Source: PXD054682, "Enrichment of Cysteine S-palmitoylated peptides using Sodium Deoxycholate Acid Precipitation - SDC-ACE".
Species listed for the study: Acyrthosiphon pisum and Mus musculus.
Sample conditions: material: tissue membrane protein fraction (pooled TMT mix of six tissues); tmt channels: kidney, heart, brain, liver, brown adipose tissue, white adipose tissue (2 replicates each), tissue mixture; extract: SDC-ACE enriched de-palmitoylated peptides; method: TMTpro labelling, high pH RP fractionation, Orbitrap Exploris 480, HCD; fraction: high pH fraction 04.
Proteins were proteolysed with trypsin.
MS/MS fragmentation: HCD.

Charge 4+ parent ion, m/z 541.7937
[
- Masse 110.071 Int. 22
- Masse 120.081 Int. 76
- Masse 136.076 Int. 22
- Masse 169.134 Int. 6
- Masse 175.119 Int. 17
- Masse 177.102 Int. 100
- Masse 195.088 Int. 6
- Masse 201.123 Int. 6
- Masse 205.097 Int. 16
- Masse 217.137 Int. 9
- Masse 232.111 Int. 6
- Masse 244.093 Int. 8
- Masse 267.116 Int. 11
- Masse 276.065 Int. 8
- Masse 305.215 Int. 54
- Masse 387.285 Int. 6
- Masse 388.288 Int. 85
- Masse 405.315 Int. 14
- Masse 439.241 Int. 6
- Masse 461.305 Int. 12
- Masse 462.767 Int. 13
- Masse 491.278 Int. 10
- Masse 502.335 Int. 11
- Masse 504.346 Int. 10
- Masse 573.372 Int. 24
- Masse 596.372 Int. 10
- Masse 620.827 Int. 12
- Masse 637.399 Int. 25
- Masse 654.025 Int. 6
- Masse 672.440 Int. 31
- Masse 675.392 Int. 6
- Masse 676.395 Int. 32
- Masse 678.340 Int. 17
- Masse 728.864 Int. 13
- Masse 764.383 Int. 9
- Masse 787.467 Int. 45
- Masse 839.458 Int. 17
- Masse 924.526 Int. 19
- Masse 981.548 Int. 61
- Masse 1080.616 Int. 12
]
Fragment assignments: y1 +R 175.12, y4 +TLL 502.34, y5 +A 573.37, y6 +V 672.44, y7 +D 787.47, y9 +GH 981.55, y9++ 491.28, y10 +V 1080.62, y12++ +DC(cam) 678.34, y13++ +T 728.86, y14++ +A 764.38, y15+++ +K(tmtpro) 654.03, b2 +GF 205.10, b3 +K(tmtpro) 637.40, a2 177.10, internal GH 195.09, internal DC(cam) 276.07, internal K(tmtpro)A 504.35, imm H 110.07, imm F 120.08, tag ion 305.22
Top hit: GFK(tmtpro)ATDC(cam)VGHDVATLLR
Reliability: 0.99
Elemental formula: C88[13C]7H155N25[15N]2O28S
Monoisotopic mass: 2163.1431 Da
Explained intensity: 66%
Bonds covered: 11 of 16
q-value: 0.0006
From protein: Hexokinase-1 (Hk1, P17710)
Residues: 678-694
Taxon: Mus musculus
Observed mass: 2163.146 Da